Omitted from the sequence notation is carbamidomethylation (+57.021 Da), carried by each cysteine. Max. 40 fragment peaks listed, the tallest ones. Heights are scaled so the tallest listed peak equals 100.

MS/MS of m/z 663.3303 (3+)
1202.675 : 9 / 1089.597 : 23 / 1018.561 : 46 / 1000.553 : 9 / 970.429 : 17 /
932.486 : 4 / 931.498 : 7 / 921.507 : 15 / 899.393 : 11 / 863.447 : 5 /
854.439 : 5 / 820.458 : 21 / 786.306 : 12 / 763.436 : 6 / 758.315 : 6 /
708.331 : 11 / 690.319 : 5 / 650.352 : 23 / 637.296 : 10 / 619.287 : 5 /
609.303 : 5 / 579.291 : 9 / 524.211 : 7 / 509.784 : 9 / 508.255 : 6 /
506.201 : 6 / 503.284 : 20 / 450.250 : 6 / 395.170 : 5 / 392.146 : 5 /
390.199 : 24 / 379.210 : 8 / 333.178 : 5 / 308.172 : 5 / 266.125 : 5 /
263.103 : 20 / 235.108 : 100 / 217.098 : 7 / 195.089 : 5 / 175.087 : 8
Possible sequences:
  DFEEAGHLAPTGLFLGGEK [99%]
Mods: none | Formula: C90H134N22O29 | Explained intensity: 81% | Bond coverage: 12 of 18 | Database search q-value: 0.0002 | Neutral mass: 1986.969 Da
Fragment assignments: 235.11 [a2+], 1018.56 [y10+], 390.20 [y4+], 1089.60 [y11+], 650.35 [y6+], 820.46 [y8+], 503.28 [y5+], 263.10 [b2+], 970.43 [b9+], 921.51 [y9+], 786.31 [b7+], 899.39 [b8+], 1000.55 [y10-H2O+], 509.78 [y10++], 1202.68 [y12+], 379.21 [internal AGHL], 758.32 [a7+], 763.44 [y7+], 854.44 [y17-H2O++], 266.13 [internal AGH], 195.09 [internal GH], 863.45 [y17++], 392.15 [b3+], 308.17 [internal GHL], 395.17 [internal EAGH], 333.18 [y3+]

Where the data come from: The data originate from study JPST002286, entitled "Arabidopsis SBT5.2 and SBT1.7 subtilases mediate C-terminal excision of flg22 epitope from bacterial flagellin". Apoplastic fluid or o-chlorophenol-extracted culture medium proteins (or gel pieces) reduced with TCEP, alkylated, Lys-C/trypsin digested, C18 desalted; flagellin digests extracted without trypsin. Nano-LC C18, Q Exactive DDA, HCD top10. Conditions of this sample: organism: Arabidopsis thaliana; strain: Columbia; material: submerged culture medium; genotype: wild type; medium: B5 liquid medium with 1% sucrose; extract: Lys-C/trypsin digest. Digestion enzyme: trypsin. Fragmentation by HCD; spectra measured on Q Exactive.